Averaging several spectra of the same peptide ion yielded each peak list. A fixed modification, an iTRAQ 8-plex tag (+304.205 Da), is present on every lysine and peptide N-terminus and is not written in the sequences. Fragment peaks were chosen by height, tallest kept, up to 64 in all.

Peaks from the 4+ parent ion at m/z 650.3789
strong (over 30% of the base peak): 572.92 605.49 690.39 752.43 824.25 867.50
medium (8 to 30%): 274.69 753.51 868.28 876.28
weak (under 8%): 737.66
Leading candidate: VKPSSPAELESLM[Oxidation]GPK (highly likely, 90%)
Modifications: oxidation on M13; Chemical formula: C94[13C]21H196N27[15N]3O34S; Calculated mass: 2597.4867 Da; Intensity explained: 71%; Cleavages seen: 5 of 15; Protein: Glycine cleavage system H protein 1, mitochondrial (GDH1, P25855); Organism: Arabidopsis thaliana; Order not shown by the fragments: V1-E10, P15-K16
Peak assignments: 605.49 is y3; 824.25 is b10++; 752.43 is y4; 867.50 is b11++; 274.69 is y2++; 753.51 is y4 13C; 737.66 is y11-H2O++

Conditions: The sample derives from Arabidopsis thaliana. Fragmentation method: CID. Low-resolution MS/MS; allow 0.5 m/z on fragment masses.